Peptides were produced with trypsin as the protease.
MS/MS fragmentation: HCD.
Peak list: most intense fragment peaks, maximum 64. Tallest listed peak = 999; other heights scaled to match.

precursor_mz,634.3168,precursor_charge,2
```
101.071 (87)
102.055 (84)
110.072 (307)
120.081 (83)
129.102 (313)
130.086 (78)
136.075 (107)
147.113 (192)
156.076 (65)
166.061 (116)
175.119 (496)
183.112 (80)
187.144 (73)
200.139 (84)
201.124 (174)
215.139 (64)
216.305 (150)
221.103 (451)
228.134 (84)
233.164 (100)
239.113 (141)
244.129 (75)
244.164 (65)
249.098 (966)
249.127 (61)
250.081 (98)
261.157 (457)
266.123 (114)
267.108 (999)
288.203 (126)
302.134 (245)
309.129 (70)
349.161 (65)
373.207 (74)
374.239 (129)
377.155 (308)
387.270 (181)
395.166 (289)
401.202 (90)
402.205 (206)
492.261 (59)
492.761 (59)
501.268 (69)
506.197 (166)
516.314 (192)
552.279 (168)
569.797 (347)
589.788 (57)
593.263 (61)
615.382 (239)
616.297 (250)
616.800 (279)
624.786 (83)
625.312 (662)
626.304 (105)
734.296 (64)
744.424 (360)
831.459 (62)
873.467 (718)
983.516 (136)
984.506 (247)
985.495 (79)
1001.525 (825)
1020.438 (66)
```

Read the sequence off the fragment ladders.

Since the precursor at m/z 634.3168 has charge 2+, its neutral mass is 1266.619 Da.

Series: y; read from: C-terminus; start: water plus a proton (19.018):
y1 175.119: +156.101 = R
y2 288.203: +113.084 = L/I
y3 387.270: +99.067 = V
y4 516.314: +129.044 = E
y5 615.382: +99.068 = V
y6 744.424: +129.042 = E
y7 873.467: +129.043 = E
y8 1001.525: +128.058 = Q
Between the last y ion and the whole peptide (MH+): 266.10 = a mass that would fit E + H

Start at 1.007 (a proton) and follow the b series from the N-terminus:
b2 267.108: +266.101 = a mass that would fit E + H
b3 395.166: +128.058 = Q

From these steps alone: [266.101 Da]QEEVEVLR. Each L may be isoleucine.

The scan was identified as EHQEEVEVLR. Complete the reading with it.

266.101: EH, 266.102 by calculation
The whole peptide comes to 1266.620 Da, against 1266.619 measured.

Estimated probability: 0.99
Fragment annotation: imm(Q) 101.071; a1 102.055; imm(H) 110.072; y1 175.119; a2 239.113; b2-H2O 249.098; internal-HQ 266.123; b2 267.108; y2 288.203; b3-H2O 377.155; y3 387.270; b3 395.166; y8-H2O²⁺ 492.261; y8-H2O²⁺ iso1 492.761; y8²⁺ 501.268; b4-H2O 506.197; y4 516.314; y9²⁺ 569.797; y5 615.382; precursor-H2O²⁺ 625.312; y6 744.424; y7 873.467; y8-H2O 983.516; y8-NH3 984.506; y8 1001.525